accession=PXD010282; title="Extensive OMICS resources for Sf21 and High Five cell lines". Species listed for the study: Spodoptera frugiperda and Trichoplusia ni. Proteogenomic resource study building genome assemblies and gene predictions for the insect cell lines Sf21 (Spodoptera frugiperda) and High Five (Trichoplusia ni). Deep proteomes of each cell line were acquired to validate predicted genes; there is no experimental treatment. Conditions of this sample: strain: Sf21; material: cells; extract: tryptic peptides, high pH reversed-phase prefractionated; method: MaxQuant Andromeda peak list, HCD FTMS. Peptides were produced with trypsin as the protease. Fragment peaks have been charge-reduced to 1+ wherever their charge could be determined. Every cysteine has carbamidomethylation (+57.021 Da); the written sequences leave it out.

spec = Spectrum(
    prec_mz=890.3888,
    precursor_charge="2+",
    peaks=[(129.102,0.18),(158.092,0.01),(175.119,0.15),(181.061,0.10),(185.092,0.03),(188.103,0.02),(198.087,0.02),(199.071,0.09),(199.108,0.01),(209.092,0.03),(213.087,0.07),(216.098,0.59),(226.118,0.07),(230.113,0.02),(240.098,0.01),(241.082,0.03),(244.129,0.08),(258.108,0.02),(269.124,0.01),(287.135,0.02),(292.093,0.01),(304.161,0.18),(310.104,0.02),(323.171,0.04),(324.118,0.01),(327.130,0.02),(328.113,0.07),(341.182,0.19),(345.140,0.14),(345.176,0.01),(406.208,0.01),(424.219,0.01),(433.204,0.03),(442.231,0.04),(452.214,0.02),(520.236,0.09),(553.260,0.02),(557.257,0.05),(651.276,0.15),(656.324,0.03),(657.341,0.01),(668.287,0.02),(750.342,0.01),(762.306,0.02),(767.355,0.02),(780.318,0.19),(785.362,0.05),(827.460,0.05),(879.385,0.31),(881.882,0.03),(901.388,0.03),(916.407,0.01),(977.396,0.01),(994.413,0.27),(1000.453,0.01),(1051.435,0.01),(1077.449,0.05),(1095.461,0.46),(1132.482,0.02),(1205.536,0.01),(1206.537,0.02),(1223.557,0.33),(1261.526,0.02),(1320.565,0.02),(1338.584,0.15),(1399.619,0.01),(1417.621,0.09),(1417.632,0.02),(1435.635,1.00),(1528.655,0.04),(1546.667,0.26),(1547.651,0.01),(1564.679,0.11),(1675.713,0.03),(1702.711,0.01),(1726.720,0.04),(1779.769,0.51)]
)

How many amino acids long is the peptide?
Its length is 15 residues.

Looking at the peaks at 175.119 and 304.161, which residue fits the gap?
The observed gap, 129.042, agrees with the residue mass of glutamate (E), 129.043.

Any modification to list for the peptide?
No modifications to list.

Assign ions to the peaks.
y1 at 175.119, y2 at 304.161, y3 at 433.204, y4 at 520.236, y5 at 651.276, y6 at 780.318, y7 at 879.385, y8 at 994.413, y9 at 1095.461, y10 at 1223.557, y11 at 1338.584, y12 at 1435.635, y13 at 1564.679, b2 at 216.098, b3 at 345.140, b8 at 901.388, b9 at 1000.453, y1-NH3 at 158.092, y2-NH3 at 287.135, y6-H2O at 762.306, y8-NH3 at 977.396, y9-H2O at 1077.449, y10-H2O at 1205.536, y10-NH3 at 1206.537, y11-H2O at 1320.565, y12-H2O at 1417.621, y13-H2O at 1546.667, y13-NH3 at 1547.651, y14-NH3 at 1675.713, b2-H2O at 198.087, b2-NH3 at 199.071, b3-H2O at 327.130, b3-NH3 at 328.113, b6-NH3 at 668.287, a2 at 188.103, prec-NH3++ at 881.882, prec at 1779.769, internal-PD-CO at 185.092, internal-PD at 213.087, internal-QE-CO at 230.113, internal-QE-H2O at 240.098, internal-DK at 244.129, internal-QE at 258.108, internal-PDK at 341.182, internal-DKT at 345.176, internal-PDKT at 442.231, internal-PDKTD at 557.257, internal-PDKTDV at 656.324

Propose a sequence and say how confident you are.
SQEPDKTDVEMSEER
Confidence: 99%

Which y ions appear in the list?
y1, y2, y3, y4, y5, y6, y7, y8, y9, y10, y11, y12 and y13.

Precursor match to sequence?
The computed m/z is 890.3887; the error is therefore +0.1 ppm.